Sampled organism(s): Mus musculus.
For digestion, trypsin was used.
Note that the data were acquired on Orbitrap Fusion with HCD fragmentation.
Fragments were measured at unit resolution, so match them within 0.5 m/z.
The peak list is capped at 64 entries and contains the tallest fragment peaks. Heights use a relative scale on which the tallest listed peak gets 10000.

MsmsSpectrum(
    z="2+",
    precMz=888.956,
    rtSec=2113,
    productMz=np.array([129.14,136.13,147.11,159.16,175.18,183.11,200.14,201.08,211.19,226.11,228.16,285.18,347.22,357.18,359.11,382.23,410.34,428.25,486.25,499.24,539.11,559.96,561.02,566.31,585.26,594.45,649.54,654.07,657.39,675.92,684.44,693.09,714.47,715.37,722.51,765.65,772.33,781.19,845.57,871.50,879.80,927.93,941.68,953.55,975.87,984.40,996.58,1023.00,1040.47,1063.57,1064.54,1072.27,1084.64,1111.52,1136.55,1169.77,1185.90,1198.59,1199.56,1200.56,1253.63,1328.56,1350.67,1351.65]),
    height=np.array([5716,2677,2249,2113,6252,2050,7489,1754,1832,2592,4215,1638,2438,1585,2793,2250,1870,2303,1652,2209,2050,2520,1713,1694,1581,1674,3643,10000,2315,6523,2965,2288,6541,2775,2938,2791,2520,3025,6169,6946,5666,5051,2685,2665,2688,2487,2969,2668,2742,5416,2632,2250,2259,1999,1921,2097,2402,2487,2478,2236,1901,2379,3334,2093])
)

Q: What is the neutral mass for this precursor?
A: 1775.897 Da, found by subtracting 1.00728 from the m/z and multiplying the difference by 2.

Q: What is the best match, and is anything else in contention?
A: AGAPLPPTRSDSYAAFR [99%]

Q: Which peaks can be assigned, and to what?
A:
* 200.14 = b(3)+
* 714.47 = y(6)+
* 175.18 = y(1)+
* 129.14 = b(2)+
* 879.80 = prec-H2O++
* 1063.57 = b(11)+
* 1350.67 = y(12)-NH3+
* 715.37 = y(6)+ 13C
* 136.13 = imm Y
* 1064.54 = b(11)+ 13C
* 657.39 = b(13)++
* 693.09 = b(14)++
* 382.23 = a(5)+
* 1351.65 = y(12)-NH3+ 13C
* 1253.63 = y(11)-NH3+
* 410.34 = b(5)+

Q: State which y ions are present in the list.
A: y1 and y6.

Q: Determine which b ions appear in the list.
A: b2, b3, b5, b11, b13 and b14.

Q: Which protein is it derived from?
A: Protein Shroom3 (Shroom3, Q9QXN0), residues 380 to 396.

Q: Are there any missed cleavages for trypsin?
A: The missed-cleavage count is 1, with no cut after R9.